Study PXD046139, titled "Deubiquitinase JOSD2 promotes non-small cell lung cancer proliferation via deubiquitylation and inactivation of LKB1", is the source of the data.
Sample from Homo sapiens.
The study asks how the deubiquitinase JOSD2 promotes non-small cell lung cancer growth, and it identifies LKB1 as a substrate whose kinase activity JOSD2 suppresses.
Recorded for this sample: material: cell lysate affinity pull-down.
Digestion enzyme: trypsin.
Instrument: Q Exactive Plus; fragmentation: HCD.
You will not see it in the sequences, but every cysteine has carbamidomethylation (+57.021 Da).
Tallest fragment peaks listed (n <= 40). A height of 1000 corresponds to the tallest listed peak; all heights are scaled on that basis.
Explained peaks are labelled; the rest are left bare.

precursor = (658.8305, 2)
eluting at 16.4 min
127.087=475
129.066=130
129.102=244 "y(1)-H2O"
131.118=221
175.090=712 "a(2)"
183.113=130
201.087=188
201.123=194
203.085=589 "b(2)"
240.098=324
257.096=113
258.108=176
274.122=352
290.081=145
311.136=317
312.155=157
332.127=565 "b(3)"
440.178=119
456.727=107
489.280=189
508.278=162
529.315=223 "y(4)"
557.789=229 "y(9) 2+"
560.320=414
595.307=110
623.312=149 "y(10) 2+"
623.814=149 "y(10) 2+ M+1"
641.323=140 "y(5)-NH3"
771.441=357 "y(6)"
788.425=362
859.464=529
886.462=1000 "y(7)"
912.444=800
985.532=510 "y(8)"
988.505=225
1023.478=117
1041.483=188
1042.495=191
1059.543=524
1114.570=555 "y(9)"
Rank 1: AMEVDIEERPK (almost certain, 99%)
Modified residues: none
Molecular formula: C55H93N15O20S
Monoisotopic mass: 1315.6442 Da
Error: +1.7 ppm
Intensity explained: 44%
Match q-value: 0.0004
Source protein: Nucleolar protein 16 (NOP16, Q9Y3C1)
Protein positions: 75-85
Precursor neutral mass: 1315.646 Da
Residues the ladder does not order: I6-E7, E8-K11